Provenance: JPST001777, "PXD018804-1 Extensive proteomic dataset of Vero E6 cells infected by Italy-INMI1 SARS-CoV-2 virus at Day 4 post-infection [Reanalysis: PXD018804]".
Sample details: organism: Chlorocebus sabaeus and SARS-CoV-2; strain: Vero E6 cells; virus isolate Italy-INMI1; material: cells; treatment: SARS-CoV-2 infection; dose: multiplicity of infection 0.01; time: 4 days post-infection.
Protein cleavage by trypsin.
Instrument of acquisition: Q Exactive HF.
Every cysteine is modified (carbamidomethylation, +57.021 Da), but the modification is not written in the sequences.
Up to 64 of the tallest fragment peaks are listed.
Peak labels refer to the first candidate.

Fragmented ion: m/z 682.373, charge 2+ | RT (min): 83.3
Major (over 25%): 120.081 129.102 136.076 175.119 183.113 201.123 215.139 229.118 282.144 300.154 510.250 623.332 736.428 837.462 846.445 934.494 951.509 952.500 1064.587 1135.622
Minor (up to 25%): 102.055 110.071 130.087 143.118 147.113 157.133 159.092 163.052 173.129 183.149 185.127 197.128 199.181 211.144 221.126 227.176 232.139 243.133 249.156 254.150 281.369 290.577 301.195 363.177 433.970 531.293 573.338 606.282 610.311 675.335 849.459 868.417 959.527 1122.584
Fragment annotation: 175.119 (y1); 232.139 (y2); 363.177 (y3); 510.250 (y4); 623.332 (y5); 837.462 (y7); 951.509 (y8); 1064.587 (y9); 1135.622 (y10); 229.118 (b2); 300.154 (b3); 934.494 (y8-NH3); 282.144 (b3-H2O); 610.311 (b6-H2O); 102.055 (a1); 201.123 (a2); 157.133 (AL-CO internal); 185.127 (AL internal); 197.128 (TI-H2O internal); 199.181 (II-CO internal); 215.139 (TI internal); 227.176 (II internal); 120.081 (imm. F)
Best match: EVALNTIIFMGR
Probability: 0.99
PTMs: none
Bond coverage: 9 of 11
Neutral mass: 1362.731 Da